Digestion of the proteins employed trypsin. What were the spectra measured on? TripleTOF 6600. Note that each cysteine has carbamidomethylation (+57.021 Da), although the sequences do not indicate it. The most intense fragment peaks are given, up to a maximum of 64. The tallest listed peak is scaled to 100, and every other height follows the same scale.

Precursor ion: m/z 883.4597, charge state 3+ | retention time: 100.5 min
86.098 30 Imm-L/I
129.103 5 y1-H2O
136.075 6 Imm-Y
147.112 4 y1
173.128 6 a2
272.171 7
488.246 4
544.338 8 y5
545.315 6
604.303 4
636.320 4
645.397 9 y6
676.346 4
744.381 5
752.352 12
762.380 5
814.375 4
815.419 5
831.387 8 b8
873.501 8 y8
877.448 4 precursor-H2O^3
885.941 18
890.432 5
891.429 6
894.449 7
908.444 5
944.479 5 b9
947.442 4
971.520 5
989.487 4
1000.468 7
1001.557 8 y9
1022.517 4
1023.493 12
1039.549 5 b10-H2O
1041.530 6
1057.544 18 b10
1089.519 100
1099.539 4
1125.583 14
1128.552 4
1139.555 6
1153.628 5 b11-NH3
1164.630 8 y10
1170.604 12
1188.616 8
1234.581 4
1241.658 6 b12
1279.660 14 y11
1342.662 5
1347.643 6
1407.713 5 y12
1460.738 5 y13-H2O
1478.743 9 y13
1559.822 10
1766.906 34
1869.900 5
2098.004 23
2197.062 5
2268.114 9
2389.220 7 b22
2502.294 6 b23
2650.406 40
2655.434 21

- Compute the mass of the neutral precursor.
  The m/z less the proton mass (1.00728), all multiplied by 3, is 2647.357 Da.

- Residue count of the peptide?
  It has 24 residues.

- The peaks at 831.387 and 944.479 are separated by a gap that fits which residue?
  They sit 113.092 apart, and that matches leucine or isoleucine (L/I) (residue mass 113.084).

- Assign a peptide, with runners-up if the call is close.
  TVSSNLNDILLAQDYQDLTGQVIK - 99%

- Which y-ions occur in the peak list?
  y1, y5, y6, y8, y9, y10, y11, y12 and y13.

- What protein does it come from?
  Protein phosphatase CheZ (cheZ, A0A5E6VFW5), residues 161 to 184 (shared; other genes: 5).

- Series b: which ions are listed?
  b8, b9, b10, b12, b22 and b23.

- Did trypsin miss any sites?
  Zero missed sites.